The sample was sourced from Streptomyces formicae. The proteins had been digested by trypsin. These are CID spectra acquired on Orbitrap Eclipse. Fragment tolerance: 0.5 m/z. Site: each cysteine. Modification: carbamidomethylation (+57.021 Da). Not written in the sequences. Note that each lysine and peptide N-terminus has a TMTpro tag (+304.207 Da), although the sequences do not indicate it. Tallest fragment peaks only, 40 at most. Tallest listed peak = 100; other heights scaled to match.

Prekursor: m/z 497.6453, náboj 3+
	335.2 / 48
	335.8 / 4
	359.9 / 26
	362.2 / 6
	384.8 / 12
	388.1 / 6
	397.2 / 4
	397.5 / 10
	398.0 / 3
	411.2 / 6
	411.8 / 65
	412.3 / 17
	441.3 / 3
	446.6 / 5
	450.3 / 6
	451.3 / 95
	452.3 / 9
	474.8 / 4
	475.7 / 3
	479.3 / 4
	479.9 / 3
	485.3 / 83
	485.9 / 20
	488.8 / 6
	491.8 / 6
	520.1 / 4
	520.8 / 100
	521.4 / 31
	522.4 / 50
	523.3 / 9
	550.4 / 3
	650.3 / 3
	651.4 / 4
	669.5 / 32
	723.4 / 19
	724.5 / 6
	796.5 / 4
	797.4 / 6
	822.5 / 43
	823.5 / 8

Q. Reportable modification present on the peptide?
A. No reportable modification.

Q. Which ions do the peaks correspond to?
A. 451.3 [y1 +K], 522.4 [y2 +A], 669.5 [y3 +F], 335.2 [y3^2], 384.8 [y4^2 +V], 723.4 [b4], 362.2 [b4^2], 822.5 [b5 +V], 411.8 [b5^2], 485.3 [b6^2 +F], 520.8 [b7^2 +A], 651.4 [y3-18], 452.3 [y1+i], 523.3 [y2+i], 724.5 [b4+i], 823.5 [b5+i]

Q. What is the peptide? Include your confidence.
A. VYGVVFAK - confident, 99%

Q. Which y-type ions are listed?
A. y1, y2, y3 and y4.

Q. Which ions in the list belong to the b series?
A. b4, b5, b6 and b7.

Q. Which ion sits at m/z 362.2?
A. m/z 362.2 corresponds to b4^2, i.e. the first 4 residues (VYGV), charge 2+.

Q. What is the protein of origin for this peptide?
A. Putative serine protease (KY5_4342, A0A291QC37), residues 357 to 364.